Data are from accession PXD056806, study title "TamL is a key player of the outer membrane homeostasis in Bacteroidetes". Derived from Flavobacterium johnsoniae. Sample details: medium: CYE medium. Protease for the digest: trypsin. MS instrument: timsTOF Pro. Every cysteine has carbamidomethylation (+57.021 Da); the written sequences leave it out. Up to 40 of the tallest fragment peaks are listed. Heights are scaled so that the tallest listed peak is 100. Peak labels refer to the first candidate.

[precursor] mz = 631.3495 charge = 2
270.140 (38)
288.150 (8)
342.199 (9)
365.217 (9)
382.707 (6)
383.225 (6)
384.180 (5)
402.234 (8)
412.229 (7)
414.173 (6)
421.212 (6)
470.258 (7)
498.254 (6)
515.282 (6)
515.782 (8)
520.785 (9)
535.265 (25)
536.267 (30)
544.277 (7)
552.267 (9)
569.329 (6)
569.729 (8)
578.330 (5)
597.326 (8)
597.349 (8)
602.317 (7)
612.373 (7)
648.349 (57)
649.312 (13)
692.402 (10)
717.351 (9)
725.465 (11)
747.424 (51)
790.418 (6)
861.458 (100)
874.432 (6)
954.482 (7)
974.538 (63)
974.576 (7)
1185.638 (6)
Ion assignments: y4 at 535.27; y5 at 648.35; y6 at 747.42; y7 at 861.46; y8 at 974.54; b5 at 515.28; b3-H2O at 270.14; b4-H2O at 383.23; b5-NH3 at 498.25; b6-NH3 at 597.33
Possible sequences:
- SSILNVLCISR 99%
Mods: only the fixed ones; Elemental formula: C53H96N16O17S; Theoretical neutral mass: 1260.6860 Da; Matched intensity: 59%; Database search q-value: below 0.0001; Source protein: Candidate alpha-glycosyltransferase Glycosyltransferase family 4 (Fjoh_0341, A5FN36); Position in protein: 168-178; Stretches of unproven order: S1-I3, C8-R11